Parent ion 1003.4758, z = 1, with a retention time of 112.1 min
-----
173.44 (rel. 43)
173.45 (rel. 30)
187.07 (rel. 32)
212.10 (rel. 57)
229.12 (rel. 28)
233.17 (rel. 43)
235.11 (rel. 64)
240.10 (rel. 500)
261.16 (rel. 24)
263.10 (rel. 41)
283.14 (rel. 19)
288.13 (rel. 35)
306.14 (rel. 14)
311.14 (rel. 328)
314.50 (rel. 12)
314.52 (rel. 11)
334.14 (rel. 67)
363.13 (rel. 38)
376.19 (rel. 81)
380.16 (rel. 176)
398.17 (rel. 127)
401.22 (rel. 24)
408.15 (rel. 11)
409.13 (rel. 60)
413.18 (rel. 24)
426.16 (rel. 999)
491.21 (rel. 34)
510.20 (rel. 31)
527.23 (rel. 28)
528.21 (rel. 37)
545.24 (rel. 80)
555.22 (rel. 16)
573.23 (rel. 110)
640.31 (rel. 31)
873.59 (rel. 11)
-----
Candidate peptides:
#1 [Gln->pyro-Glu]-QQADFLDAL 98%
Chemical formula: C45H66N10O16
Mass error: +2.7 ppm
Cleavages seen: 4 of 8
From protein: X-ray repair cross-complementing protein 5 (XRCC5, P13010)
Protein positions: 103-111
Taxon: Homo sapiens
Order not shown by the fragments: Q1-Q2, L6-L9
Fragment ions: AD internal at 187.07; a2 at 212.10; LD internal at 229.12; FL-28 internal at 233.17; DF-28 internal at 235.11; b2 at 240.10; FL internal at 261.16; DF internal at 263.10; a3 at 283.14; b3 at 311.14; ADF internal at 334.14; DFL internal at 376.19; a4 at 398.17; b4-18 at 408.15; b4-17 at 409.13; b4 at 426.16; DFLD internal at 491.21; a5 at 545.24; b5-18 at 555.22; b5 at 573.23

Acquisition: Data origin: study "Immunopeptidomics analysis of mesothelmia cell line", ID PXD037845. The biological source of the sample is Homo sapiens. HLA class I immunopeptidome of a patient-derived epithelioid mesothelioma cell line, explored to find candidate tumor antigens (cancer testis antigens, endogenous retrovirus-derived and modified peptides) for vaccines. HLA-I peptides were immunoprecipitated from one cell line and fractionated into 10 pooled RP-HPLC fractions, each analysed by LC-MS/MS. Undigested sample; no protease applied. The instrument was Orbitrap Fusion.